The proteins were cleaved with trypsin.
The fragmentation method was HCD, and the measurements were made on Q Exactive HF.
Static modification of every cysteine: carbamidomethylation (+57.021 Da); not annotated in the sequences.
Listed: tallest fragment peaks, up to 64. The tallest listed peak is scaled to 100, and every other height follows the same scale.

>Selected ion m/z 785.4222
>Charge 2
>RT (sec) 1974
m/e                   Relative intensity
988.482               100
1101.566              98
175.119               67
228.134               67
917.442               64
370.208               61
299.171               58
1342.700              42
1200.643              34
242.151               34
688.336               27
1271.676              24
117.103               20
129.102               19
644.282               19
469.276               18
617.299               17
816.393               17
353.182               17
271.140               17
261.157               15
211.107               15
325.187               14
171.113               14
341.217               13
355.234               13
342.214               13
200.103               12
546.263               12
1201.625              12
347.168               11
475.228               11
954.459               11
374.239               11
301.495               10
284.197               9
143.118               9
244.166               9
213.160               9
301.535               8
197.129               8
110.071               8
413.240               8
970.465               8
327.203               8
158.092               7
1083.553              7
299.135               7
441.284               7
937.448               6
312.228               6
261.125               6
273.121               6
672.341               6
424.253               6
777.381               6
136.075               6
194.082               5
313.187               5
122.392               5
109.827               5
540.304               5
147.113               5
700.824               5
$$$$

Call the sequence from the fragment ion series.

Taking the precursor at m/z 785.4222 with its charge of 2+, we get a neutral mass of 1568.830 Da.

y ions, from the C-terminus, starting at water plus a proton (19.018):
y1 175.119: +156.101 = R
y3 347.168: +172.049 = a gap that could be D + G
y4 475.228: +128.060 = Q
y5 546.263: +71.035 = A
y6 617.299: +71.036 = A
y7 688.336: +71.037 = A
y8 816.393: +128.057 = Q
y9 917.442: +101.049 = T
y10 988.482: +71.040 = A
y11 1101.566: +113.084 = L/I
y12 1200.643: +99.077 = V
y13 1271.676: +71.033 = A
y14 1342.700: +71.024 = A
Step from the last y ion to MH+: 227.14 = a gap that could be A + R, or L/I + N, or Q + V

Here is the b series, read from the N-terminus and starting from a proton (1.007):
b2 228.134: +227.127 = a gap that could be A + R, or L/I + N, or Q + V
b3 299.171: +71.037 = A
b4 370.208: +71.037 = A
b5 469.276: +99.068 = V

Result: [227.127]AAVLATQAAAQ[172.049]R, incomplete where a mass is shown. Mass does not tell L from I, so L stands for either.

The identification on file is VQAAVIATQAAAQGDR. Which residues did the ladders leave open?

Gap 227.127 -> VQ (227.127)
Gap 172.049 -> GD (172.048)
Whole peptide: calculated 1568.827 Da, measured 1568.830.

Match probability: 99%
Interpreted peaks:
int(AV-CO)	143.118
y1-NH3	158.092
int(AV)	171.113
y1	175.119
int(QA)	200.103
b2-NH3	211.107
int(VI)	213.160
b2	228.134
int(AAV)	242.151
int(QAA)	271.140
y2-NH3	273.121
int(AVI)	284.197
b3	299.171
a4	342.214
y3	347.168
b4-NH3	353.182
int(AAVI)	355.234
b4	370.208
a5	441.284
b5	469.276
y4	475.228
y5	546.263
y6	617.299
y7	688.336
y8	816.393
y9	917.442
y10-H2O	970.465
y10	988.482
y11-H2O	1083.553
y11	1101.566
y12	1200.643
y13	1271.676
y14	1342.700